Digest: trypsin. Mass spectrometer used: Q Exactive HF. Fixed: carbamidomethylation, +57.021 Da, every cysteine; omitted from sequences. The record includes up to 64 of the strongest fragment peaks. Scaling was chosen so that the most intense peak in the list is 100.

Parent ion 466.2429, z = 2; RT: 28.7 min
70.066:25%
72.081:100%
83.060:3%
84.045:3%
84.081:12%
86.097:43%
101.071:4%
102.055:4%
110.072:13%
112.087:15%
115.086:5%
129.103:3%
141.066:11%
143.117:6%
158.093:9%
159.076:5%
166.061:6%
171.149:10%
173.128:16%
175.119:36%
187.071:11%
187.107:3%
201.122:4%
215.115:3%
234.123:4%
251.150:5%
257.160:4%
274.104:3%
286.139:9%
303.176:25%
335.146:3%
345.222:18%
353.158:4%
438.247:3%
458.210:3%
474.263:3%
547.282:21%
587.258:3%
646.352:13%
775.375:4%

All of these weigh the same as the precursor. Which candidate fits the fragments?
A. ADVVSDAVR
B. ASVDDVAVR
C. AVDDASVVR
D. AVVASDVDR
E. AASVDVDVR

A; ADVVSDAVR. Matched b and y ions by option: 6 for A, 4 for B, 3 for C, 1 for D and 1 for E.

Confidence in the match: probable, 90%
Peak assignments:
- imm. V, 72.081
- imm. R-NH3, 112.087
- y1-NH3, 158.093
- a2, 159.076
- y1, 175.119
- b2, 187.071
- VS internal, 187.107
- y2-NH3, 257.160
- SDA internal, 274.104
- b3, 286.139
- y3, 345.222
- y5, 547.282
- y6, 646.352